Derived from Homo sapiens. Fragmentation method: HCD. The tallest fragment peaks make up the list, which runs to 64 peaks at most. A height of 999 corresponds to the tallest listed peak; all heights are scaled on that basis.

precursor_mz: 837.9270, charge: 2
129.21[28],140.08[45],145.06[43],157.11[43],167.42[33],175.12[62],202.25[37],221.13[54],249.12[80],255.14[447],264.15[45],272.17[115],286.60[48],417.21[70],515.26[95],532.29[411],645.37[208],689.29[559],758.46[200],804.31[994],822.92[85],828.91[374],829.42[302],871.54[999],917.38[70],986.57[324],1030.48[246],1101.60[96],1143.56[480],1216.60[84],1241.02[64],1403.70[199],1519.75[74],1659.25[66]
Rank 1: SGASRDDDLLLPYPR - secure
Modifications: none | Cleavages seen: 10 of 14 | Species: Homo sapiens | Observed mass: 1673.839 Da
Peak annotations: 145.06: b2 | 157.11: y1-H2O | 175.12: y1 | 255.14: y2-NH3 | 272.17: y2 | 515.26: y4-NH3 | 532.29: y4 | 645.37: y5 | 689.29: b7 | 758.46: y6 | 804.31: b8 | 828.91: precursor-H2O(2+) | 829.42: precursor-NH3(2+) | 871.54: y7 | 917.38: b9 | 986.57: y8 | 1030.48: b10 | 1101.60: y9 | 1143.56: b11 | 1216.60: y10 | 1403.70: b13